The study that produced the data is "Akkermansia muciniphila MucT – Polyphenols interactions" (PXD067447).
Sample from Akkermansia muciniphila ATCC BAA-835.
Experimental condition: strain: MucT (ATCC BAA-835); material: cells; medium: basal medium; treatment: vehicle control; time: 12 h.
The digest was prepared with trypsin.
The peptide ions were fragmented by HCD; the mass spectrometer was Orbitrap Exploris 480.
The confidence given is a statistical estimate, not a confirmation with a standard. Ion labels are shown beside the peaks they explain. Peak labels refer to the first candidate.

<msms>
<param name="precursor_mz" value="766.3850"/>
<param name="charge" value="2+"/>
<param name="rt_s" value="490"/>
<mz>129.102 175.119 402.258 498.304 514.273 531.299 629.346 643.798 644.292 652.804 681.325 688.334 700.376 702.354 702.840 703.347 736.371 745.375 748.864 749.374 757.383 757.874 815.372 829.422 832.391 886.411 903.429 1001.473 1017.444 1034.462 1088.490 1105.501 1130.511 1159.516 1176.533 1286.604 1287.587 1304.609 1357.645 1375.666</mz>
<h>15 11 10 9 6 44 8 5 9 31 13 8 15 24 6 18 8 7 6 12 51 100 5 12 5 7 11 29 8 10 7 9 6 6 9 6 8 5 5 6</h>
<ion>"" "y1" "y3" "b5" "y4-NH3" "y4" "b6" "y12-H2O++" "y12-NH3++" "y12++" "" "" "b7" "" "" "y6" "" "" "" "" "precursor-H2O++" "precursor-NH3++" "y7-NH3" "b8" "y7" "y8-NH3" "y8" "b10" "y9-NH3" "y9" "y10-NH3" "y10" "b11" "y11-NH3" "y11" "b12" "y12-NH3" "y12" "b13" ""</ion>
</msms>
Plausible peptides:
* KVQAAMAEGDERAR (prob. 99%)
Mods: none